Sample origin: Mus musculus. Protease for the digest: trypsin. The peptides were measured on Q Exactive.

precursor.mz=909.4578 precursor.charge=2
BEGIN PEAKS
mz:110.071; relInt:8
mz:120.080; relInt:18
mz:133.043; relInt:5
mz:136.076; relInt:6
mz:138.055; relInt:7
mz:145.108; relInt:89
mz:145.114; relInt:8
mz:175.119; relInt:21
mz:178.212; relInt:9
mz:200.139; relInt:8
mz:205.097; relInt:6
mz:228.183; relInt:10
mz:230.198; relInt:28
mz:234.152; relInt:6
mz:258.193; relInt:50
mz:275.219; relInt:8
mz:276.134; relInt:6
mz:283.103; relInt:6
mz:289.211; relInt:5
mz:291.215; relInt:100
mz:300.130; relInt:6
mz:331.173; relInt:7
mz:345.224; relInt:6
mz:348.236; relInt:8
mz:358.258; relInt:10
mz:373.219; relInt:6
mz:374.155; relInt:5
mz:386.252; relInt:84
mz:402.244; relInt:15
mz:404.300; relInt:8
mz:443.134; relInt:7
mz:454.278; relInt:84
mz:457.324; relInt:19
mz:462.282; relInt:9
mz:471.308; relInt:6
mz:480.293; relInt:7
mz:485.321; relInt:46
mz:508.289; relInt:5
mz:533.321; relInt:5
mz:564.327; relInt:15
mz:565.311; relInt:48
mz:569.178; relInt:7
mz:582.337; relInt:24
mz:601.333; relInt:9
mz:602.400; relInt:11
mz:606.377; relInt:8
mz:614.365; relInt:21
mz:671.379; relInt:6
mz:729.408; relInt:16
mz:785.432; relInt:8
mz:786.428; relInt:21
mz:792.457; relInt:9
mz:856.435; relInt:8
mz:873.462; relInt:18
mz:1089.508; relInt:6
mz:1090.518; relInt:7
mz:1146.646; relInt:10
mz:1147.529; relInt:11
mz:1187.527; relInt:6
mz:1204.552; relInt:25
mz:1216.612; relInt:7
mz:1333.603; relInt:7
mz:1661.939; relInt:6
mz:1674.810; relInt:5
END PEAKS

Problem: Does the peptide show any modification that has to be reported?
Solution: Modified: yes (an iTRAQ 4-plex tag on the N-terminus, carbamidomethylation on C8 and an iTRAQ 4-plex tag on K14).

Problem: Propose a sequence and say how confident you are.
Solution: (itraq4)-LQVEGGGC(cam)SGFQYK(itraq4) (confidence 99%)

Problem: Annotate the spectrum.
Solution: y1 (291.22), y2 (454.28), y3 (582.34), y4 (729.41), y5 (786.43), y6 (873.46), y8 (1090.52), y9 (1147.53), y10 (1204.55), y11 (1333.60), b1 (258.19), b2 (386.25), b3 (485.32), b4 (614.37), b5 (671.38), b7 (785.43), b10 (1089.51), y3-H2O (564.33), y3-NH3 (565.31), y6-NH3 (856.44), y10-NH3 (1187.53), a1 (230.20), a2 (358.26), a3 (457.32), internal-GF (205.10), internal-FQ (276.13), immonium F (120.08), immonium C(cam) (133.04), immonium Y (136.08), tag ion (145.11)